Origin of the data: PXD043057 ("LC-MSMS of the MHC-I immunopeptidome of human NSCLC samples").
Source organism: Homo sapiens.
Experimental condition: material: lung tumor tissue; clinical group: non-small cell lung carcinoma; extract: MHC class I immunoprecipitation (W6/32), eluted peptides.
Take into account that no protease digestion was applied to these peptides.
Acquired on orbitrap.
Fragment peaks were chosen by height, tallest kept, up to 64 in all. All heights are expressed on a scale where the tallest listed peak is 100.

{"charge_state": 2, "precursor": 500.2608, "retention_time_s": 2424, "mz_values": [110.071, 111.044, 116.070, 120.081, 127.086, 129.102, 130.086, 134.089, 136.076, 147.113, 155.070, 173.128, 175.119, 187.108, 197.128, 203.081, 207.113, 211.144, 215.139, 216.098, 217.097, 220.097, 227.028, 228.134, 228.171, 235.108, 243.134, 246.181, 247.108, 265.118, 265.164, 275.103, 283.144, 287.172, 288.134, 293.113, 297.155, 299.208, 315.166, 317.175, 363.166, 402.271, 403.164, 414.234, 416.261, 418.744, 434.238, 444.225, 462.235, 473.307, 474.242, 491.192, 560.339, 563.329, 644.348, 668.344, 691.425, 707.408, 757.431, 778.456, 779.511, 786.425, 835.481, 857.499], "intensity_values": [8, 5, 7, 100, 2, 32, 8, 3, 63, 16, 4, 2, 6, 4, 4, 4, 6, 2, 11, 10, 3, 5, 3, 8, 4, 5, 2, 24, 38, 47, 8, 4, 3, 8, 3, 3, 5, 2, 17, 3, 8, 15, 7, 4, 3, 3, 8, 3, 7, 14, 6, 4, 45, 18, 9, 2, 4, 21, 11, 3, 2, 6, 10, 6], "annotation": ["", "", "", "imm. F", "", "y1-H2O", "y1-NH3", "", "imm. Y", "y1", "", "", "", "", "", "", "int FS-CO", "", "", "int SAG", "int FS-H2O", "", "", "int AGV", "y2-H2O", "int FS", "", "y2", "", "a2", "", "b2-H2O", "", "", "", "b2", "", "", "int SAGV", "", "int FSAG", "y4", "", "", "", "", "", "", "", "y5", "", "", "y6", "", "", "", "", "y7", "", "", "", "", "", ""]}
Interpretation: EYFSAGVVK 99%
PTMs: none; Calculated monoisotopic mass: 998.5073 Da; Precursor error: -0.2 ppm; Share of listed intensity explained: 64%; Bonds covered: 6 of 8; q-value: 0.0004; Source protein: TP53-binding protein 1 (TP53BP1, Q12888); Taxon: Homo sapiens; Measured neutral mass: 998.507 Da; Order taken from the database: E1-Y2, G6-V7